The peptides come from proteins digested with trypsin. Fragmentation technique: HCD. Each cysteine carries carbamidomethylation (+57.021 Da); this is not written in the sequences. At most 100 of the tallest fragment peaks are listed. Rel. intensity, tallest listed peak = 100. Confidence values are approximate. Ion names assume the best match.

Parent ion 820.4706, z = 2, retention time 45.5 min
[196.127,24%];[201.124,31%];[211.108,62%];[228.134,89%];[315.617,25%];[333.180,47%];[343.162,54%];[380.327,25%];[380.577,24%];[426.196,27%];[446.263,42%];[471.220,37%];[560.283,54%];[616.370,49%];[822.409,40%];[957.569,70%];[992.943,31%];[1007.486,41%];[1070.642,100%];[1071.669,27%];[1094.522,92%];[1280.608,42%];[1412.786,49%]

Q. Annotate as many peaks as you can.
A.
ion	m/z
y3 +ADK	333.180
y4 +I	446.263
y6 +GI	616.370
y9 +DLI	957.569
y10 +I	1070.642
y13 +ENV	1412.786
b2 +VQ	228.134
b4 +EN	471.220
b2-NH3	211.108
ENV internal	343.162

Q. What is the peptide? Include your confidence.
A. VQENVIDLIGIIADK - 99%

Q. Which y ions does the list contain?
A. y3, y4, y6, y9, y10 and y13.

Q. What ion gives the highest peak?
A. The signal at m/z 1070.642 corresponds to y10, namely the last 10 residues (IDLIGIIADK), charge 1+.